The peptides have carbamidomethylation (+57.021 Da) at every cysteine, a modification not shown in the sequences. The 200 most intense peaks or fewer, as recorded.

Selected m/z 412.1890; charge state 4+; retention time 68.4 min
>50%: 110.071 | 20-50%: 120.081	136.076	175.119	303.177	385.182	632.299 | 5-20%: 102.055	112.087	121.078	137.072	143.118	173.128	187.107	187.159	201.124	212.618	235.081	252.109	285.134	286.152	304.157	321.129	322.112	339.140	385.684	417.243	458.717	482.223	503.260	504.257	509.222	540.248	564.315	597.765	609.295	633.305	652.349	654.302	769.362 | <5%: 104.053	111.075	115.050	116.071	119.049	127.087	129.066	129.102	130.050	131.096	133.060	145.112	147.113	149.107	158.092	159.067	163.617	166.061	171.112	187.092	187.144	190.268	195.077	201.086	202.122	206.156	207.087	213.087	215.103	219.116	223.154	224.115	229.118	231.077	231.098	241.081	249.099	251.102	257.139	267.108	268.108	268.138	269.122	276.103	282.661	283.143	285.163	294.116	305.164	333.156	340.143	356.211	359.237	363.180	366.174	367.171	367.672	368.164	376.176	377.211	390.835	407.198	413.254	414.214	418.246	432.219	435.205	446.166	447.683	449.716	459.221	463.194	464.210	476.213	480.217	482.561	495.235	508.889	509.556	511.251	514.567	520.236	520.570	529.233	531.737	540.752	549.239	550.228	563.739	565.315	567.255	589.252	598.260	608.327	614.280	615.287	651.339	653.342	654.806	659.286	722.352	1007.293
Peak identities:
* 175.12 = y1
* 303.18 = y2
* 432.22 = y3
* 503.26 = y4
* 632.30 = y5
* 769.36 = y6
* 385.18 = y6^2
* 458.72 = y7^2
* 540.25 = y8^2
* 597.77 = y9^2
* 654.30 = y10^2
* 482.22 = y11^3
* 520.24 = y12^3
* 339.14 = b3
* 567.26 = b5
* 158.09 = y1-NH3
* 286.15 = y2-NH3
* 414.21 = y3-H2O
* 614.28 = y5-H2O
* 376.18 = y6-H2O^2
* 449.72 = y7-H2O^2
* 531.74 = y8-NH3^2
* 589.25 = y9-NH3^2
* 321.13 = b3-H2O
* 322.11 = b3-NH3
* 435.21 = b4-NH3
* 549.24 = b5-H2O
* 550.23 = b5-NH3
* 563.74 = b9-NH3^2
* 201.09 = int(EA)
* 201.12 = int(ID-CO)
* 224.12 = int(NH-CO)
* 229.12 = int(ID)
* 249.10 = int(HE-H2O)
* 252.11 = int(NH)
* 257.14 = int(FH-CO)
* 267.11 = int(HE)
* 285.13 = int(FH)
* 366.17 = int(HID)
* 480.22 = int(NHID)
* 102.06 = immonium E
* 110.07 = immonium H
* 112.09 = immonium R-NH3
* 120.08 = immonium F
* 136.08 = immonium Y
* 111.08 = immonium H iso1
* 340.14 = b3 iso1
* 385.68 = y6^2 iso1
* 459.22 = y7^2 iso1
* 482.56 = y11^3 iso1
* 520.57 = y12^3 iso1
* 540.75 = y8^2 iso1
* 615.29 = y5-H2O iso1
* 633.31 = y5 iso1
* 654.81 = y10^2 iso1
Candidate: SNHIDYFHEAEQR
Reliability: 99%
Modifications: none | Molecular formula: C71H100N22O24 | Calculated monoisotopic mass: 1644.7281 Da | Mass error: -0.7 ppm | Bond coverage: 12 of 12 | From protein: Serine aminopeptidase S33 domain-containing protein (LOC112296038, A9U2A2) | Taxon: Physcomitrium patens | Neutral mass: 1644.727 Da | Residues whose order the peaks leave open: none

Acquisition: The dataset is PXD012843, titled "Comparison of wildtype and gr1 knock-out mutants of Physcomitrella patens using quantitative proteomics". Sample species: Physcomitrium patens. Recorded for this sample: material: protonema; treatment: high light; time: 1 h; mixed genotypes: wild type background (plastid roGFP2 sensor line) and gr1 knockout. Enzyme: trypsin. The instrument was Q Exactive, and the fragmentation method was HCD.